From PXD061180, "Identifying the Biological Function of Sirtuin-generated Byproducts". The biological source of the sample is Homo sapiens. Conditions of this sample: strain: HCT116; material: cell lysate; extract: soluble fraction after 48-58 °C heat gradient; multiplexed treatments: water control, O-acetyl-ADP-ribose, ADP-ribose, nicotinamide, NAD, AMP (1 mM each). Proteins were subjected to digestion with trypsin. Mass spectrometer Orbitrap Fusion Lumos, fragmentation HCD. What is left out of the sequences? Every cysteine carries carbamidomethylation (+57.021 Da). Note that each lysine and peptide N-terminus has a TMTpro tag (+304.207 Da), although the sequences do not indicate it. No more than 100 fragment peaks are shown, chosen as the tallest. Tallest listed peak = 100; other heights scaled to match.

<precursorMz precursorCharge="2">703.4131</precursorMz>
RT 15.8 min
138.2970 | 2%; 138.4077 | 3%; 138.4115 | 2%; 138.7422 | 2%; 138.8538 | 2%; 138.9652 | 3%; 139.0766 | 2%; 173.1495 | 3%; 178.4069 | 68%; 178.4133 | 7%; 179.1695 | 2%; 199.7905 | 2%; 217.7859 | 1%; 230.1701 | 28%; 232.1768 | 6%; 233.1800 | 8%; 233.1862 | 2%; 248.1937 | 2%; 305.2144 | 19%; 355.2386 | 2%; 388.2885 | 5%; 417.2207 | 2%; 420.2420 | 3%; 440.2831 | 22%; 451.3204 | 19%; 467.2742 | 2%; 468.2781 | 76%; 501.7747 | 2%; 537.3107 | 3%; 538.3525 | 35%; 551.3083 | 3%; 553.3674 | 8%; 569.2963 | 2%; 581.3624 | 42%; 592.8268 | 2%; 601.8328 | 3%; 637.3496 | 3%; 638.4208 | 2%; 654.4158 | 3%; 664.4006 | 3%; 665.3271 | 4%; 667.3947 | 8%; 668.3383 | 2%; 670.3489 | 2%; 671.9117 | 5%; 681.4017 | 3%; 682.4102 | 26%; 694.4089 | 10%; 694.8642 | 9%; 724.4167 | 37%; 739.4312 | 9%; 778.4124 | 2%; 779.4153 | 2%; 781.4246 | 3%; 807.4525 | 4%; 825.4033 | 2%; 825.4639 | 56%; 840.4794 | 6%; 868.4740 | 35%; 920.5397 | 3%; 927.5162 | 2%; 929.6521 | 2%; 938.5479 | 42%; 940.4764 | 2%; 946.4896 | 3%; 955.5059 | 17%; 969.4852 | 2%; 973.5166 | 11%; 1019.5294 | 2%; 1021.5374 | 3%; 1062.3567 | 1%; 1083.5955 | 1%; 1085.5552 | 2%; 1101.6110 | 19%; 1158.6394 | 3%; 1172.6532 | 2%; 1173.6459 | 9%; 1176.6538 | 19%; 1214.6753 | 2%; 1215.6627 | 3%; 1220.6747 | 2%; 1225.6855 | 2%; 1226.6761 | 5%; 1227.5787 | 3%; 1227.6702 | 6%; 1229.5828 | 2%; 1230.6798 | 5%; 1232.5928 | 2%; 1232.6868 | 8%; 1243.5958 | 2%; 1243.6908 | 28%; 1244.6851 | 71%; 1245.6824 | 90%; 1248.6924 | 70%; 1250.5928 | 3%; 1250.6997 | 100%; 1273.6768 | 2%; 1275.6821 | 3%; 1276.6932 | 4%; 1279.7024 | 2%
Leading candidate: YITGESK 0.99
Elemental formula: C51[13C]14H106N10[15N]4O19 | Precursor error: +0.5 ppm | Intensity explained: 40% | Bond coverage: 6 of 6 | Cleavage: one end was not made by the enzyme | Order not fixed by the main ion series: none
Fragment matches:
305.2144 intact tag
440.2831 a1
451.3204 y1
468.2781 b1
538.3525 y2
553.3674 a2
581.3624 b2
654.4158 a3
664.4006 b3-H2O
667.3947 y3
682.4102 b3
694.4089 parent-H2O^2
724.4167 y4
739.4312 b4
807.4525 y5-H2O
825.4639 y5
840.4794 a5
868.4740 b5
920.5397 y6-H2O
927.5162 a6
938.5479 y6
955.5059 b6